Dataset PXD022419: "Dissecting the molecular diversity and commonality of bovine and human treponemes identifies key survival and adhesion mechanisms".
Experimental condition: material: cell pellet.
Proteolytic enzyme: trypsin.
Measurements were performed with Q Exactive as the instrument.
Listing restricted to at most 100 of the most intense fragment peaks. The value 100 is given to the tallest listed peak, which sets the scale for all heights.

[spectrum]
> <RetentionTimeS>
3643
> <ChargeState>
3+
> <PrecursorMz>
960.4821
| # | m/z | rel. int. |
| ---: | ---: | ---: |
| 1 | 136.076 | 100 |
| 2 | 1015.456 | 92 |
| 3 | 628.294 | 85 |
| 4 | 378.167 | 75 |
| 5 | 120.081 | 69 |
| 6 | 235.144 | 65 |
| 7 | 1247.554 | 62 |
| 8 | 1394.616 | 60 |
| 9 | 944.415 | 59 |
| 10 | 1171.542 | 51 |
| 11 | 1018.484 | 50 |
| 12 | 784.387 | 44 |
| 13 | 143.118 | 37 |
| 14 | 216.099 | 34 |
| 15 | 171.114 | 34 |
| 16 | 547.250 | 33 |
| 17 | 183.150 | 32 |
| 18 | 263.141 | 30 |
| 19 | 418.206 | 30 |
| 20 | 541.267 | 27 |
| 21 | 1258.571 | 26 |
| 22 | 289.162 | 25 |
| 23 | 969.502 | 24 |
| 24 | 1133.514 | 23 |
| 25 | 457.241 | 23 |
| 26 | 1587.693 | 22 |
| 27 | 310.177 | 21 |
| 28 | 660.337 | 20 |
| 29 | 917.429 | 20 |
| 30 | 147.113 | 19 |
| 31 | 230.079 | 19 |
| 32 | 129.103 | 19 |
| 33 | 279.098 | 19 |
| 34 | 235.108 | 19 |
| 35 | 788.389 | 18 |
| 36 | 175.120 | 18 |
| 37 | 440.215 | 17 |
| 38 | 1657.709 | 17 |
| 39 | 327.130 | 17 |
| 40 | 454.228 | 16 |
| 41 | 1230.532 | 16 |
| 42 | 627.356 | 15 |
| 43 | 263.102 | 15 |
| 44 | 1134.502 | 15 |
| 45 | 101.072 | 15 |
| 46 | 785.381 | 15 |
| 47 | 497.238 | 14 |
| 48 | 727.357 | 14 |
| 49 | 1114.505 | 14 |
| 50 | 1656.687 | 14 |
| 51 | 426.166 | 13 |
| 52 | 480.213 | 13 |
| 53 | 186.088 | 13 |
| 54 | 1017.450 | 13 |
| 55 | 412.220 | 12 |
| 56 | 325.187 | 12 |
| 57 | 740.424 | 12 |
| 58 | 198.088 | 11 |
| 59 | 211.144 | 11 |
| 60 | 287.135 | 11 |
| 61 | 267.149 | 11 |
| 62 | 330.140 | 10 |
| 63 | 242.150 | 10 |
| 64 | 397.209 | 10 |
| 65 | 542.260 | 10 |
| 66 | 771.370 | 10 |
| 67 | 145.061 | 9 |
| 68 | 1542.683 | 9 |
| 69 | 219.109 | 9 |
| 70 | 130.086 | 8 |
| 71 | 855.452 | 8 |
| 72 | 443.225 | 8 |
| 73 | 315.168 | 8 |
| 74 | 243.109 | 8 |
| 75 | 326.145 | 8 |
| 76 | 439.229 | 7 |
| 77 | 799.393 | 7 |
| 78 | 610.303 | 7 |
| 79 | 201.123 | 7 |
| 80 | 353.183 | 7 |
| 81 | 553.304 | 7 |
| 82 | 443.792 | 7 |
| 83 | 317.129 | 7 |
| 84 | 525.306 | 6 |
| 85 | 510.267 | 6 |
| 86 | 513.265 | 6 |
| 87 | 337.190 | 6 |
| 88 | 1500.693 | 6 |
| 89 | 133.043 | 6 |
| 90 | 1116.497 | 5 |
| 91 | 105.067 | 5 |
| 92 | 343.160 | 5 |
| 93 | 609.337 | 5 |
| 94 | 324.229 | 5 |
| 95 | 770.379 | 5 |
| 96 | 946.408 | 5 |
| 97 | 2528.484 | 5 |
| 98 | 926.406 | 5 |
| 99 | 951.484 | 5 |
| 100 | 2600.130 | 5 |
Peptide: AVSQAGLLDNPILSGGQSGVAC(cam)GVSSGSYK - 0.99
Calculated mass: 2878.4131 Da; Error: +4.0 ppm; Intensity explained: 55%; Backbone bonds with an ion: 21 of 29; Observed mass: 2878.424 Da
Annotation: 147.113 y1, 310.177 y2, 397.209 y3, 454.228 y4, 541.267 y5, 628.294 y6, 727.357 y7, 784.387 y8, 944.415 y9, 1015.456 y10, 1114.505 y11, 1171.542 y12, 1258.571 y13, 1500.693 y16, 1587.693 y17, 171.114 b2, 457.241 b5, 627.356 b7, 740.424 b8, 855.452 b9, 969.502 b10, 129.103 y1-H2O, 130.086 y1-NH3, 219.109 y4-NH3++, 926.406 y9-H2O, 439.229 b5-H2O, 440.215 b5-NH3, 497.238 b6-NH3, 609.337 b7-H2O, 951.484 b10-H2O, 143.118 a2, 145.061 int SG, 183.150 int PI-CO, 186.088 int GQ, 198.088 int SQ-H2O, 201.123 int LS, 211.144 int PI, 216.099 int SQ, 230.079 int DN, 242.150 int AGL, 243.109 int GGQ, 287.135 int SQA, 315.168 int VSQ, 317.129 int C(cam)GV, 324.229 int PIL, 325.187 int NPI, 327.130 int DNP, 330.140 int SGGQ, 343.160 int LDN, 525.306 int PILSGG, 101.072 imm. Q, 133.043 imm. C(cam), 136.076 imm. Y
Further peaks fit a co-eluting peptide: VYDFFNDTEQLEENR/2 at m/z 959.93, with 175.120 y1, 263.141 b2, 289.162 y2, 378.167 b3, 418.206 y3, 547.250 y4, 660.337 y5, 788.389 y6, 917.429 y7, 1018.484 y8, 1133.514 y9, 1247.554 y10, 1394.616 y11